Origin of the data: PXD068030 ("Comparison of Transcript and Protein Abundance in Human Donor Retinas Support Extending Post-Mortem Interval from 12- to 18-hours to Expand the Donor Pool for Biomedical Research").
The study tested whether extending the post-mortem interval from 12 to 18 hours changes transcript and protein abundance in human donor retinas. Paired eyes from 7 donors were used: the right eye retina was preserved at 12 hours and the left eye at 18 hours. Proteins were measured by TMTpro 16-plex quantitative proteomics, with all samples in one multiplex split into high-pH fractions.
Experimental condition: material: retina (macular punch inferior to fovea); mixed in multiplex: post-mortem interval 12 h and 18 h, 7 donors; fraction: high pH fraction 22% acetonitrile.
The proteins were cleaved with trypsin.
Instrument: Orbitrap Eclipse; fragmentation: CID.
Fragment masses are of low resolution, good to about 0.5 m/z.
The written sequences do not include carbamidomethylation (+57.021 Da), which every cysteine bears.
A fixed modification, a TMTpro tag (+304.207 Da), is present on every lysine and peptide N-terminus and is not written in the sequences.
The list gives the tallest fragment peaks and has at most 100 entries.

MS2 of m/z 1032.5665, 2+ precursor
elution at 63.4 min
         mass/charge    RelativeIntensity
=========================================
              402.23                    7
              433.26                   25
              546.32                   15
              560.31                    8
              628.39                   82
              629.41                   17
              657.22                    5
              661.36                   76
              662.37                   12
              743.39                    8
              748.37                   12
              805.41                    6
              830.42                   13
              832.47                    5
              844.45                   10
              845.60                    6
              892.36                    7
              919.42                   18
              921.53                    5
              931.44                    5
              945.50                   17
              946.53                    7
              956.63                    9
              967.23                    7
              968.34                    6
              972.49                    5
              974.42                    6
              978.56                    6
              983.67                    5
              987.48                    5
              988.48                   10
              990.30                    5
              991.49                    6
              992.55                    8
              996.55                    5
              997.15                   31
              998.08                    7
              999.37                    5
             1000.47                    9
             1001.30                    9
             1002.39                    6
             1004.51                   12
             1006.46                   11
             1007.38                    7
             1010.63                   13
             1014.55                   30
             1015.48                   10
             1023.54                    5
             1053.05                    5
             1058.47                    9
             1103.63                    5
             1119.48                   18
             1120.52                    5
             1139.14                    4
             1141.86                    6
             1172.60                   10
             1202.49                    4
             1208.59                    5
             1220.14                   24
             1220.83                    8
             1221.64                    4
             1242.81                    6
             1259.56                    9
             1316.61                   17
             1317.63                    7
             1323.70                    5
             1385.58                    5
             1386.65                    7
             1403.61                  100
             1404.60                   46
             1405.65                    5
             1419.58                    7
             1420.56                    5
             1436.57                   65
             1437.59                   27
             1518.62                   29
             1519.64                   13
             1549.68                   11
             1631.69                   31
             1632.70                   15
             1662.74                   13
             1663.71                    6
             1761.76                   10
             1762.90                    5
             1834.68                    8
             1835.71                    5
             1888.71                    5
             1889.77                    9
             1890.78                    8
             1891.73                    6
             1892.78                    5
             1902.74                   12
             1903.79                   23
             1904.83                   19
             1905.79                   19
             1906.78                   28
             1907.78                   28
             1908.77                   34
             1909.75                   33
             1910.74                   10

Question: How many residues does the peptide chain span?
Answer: It contains 16 residues.

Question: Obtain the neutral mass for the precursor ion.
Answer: The calculation (m/z − 1.00728) × 2 returns 2063.118 Da.

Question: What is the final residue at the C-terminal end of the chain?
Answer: Arginine, symbol R.

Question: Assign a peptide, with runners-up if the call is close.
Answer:
1. QIDSGSNLTTDLIVQR, probability 99%

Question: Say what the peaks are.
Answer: 402.23 [y3]; 433.26 [b1]; 546.32 [b2]; 628.39 [y5]; 629.41 [y5 isotope]; 661.36 [b3]; 662.37 [b3 isotope]; 743.39 [y6]; 748.37 [b4]; 805.41 [b5]; 844.45 [y7]; 845.60 [y7 isotope]; 892.36 [b6]; 945.50 [y8]; 946.53 [y8 isotope]; 978.56 [a7]; 988.48 [b7-H2O]; 1006.46 [b7]; 1007.38 [b7 isotope]; 1023.54 [parent-H2O++]; 1058.47 [y9]; 1119.48 [b8]; 1120.52 [b8 isotope]; 1172.60 [y10]; 1202.49 [b9-H2O]; 1259.56 [y11]; 1316.61 [y12]; 1317.63 [y12 isotope]; 1385.58 [y13-H2O]; 1386.65 [y13-NH3]; 1403.61 [y13]; 1404.60 [y13 isotope]; 1419.58 [b11-NH3]; 1420.56 [b11-NH3 isotope]; 1436.57 [b11]; 1437.59 [b11 isotope]; 1518.62 [y14]; 1519.64 [y14 isotope]; 1549.68 [b12]; 1631.69 [y15]; 1632.70 [y15 isotope]; 1662.74 [b13]; 1663.71 [b13 isotope]; 1761.76 [b14]; 1762.90 [b14 isotope]; 1889.77 [b15]; 1890.78 [b15 isotope]